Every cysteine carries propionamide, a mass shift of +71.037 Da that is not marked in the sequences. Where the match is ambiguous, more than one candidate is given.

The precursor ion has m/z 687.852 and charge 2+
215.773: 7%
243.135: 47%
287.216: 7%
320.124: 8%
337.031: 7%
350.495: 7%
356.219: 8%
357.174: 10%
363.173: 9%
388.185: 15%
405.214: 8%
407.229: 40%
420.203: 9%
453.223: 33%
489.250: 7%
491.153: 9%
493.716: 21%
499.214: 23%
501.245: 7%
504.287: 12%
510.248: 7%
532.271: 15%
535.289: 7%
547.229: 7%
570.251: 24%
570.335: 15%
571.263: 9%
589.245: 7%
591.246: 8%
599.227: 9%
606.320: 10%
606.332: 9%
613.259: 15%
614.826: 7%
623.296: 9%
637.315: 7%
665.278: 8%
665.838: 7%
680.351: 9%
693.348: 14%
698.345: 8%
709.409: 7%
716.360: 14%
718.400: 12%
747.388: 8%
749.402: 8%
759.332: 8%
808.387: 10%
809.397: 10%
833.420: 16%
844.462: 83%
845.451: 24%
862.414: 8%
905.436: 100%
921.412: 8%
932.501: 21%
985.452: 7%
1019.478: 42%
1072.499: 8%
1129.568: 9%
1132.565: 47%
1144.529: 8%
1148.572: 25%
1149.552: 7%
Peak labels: 243.135 = b(2) | 356.219 = b(3) | 407.229 = y(3) | 453.223 = y(8)++ | 499.214 = int. PDSAQ | 501.245 = y(9)-H2O++ | 510.248 = y(9)++ | 535.289 = y(4) | 606.320 = y(5) | 808.387 = y(7) | 809.397 = y(7) iso1 | 905.436 = y(8) | 1019.478 = y(9) | 1132.565 = y(10)
Candidates:
1. IEINPDSAQPYK	confident, 99%
PTMs: none
Molecular formula: C61H95N15O21
Matched intensity: 39%
Bond coverage: 7 of 11
Neutral mass: 1373.689 Da

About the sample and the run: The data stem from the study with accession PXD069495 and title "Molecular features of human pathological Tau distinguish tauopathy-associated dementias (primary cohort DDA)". Sample source (organism): Homo sapiens. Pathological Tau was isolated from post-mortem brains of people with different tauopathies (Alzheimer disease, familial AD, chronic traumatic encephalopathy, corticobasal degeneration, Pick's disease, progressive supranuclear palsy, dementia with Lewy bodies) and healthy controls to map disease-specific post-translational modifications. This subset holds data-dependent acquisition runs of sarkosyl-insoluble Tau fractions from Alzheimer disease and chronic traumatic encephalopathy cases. enzyme=trypsin. MS/MS acquired on timsTOF Pro.